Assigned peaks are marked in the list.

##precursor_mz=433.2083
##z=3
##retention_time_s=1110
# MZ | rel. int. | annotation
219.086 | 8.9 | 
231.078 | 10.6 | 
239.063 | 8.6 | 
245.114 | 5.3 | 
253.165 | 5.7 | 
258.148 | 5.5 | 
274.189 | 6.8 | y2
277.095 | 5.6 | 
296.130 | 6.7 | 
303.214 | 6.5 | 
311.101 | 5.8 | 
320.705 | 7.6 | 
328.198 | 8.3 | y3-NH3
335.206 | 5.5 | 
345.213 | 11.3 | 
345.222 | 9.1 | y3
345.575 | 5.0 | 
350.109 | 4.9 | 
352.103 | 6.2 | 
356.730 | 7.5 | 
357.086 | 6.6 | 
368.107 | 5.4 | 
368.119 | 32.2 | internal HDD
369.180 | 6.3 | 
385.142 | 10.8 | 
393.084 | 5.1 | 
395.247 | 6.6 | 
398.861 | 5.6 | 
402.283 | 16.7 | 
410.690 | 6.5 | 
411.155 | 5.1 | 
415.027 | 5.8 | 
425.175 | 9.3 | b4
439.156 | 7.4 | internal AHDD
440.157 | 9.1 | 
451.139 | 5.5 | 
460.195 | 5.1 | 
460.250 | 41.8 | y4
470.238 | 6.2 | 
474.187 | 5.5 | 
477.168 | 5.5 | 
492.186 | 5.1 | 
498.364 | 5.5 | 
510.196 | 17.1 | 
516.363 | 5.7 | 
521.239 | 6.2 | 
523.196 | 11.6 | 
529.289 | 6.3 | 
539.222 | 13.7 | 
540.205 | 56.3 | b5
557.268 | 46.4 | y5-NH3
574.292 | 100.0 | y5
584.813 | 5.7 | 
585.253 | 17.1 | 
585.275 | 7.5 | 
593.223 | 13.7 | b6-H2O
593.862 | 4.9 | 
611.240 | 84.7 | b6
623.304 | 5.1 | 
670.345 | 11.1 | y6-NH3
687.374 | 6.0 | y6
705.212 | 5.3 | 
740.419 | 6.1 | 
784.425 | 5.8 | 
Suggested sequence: TAHDDAINDAVR
Estimated confidence: secure
Formula: C52H84N18O21
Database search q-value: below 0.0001
Measured neutral mass: 1296.603 Da

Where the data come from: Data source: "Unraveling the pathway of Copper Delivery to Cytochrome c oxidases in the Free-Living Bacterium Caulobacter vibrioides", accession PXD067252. In terms of species, the sample is from Caulobacter vibrioides NA1000. The sample: strain: NA1000; material: whole cells. The protease used was trypsin. Instrument: timsTOF Pro.